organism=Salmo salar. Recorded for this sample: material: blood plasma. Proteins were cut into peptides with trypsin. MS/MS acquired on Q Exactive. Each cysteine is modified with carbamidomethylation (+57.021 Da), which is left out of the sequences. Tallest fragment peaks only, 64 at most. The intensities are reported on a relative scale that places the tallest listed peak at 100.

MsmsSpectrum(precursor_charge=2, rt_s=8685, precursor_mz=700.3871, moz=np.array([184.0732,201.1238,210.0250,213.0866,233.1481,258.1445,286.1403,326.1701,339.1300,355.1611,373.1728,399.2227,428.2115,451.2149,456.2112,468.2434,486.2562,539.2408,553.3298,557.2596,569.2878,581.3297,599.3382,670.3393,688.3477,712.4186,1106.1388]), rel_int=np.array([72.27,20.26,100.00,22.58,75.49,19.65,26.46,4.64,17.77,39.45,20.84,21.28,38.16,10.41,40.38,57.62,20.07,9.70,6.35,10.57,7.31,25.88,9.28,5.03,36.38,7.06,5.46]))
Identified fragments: 233.1481 -> y2, 688.3477 -> y7, 201.1238 -> b2, 486.2562 -> b5, 599.3382 -> b6, 712.4186 -> b7, 670.3393 -> y7-H2O, 468.2434 -> b5-H2O, 581.3297 -> b6-H2O, 258.1445 -> SIG internal, 286.1403 -> IGD internal, 326.1701 -> LPD internal, 373.1728 -> SIGD internal, 399.2227 -> IGDL internal
Putative peptide: ISIGDLLPDSGVTL (0.90)
Theoretical neutral mass: 1398.7606 Da; Explained intensity: 48%; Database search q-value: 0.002; Measured neutral mass: 1398.760 Da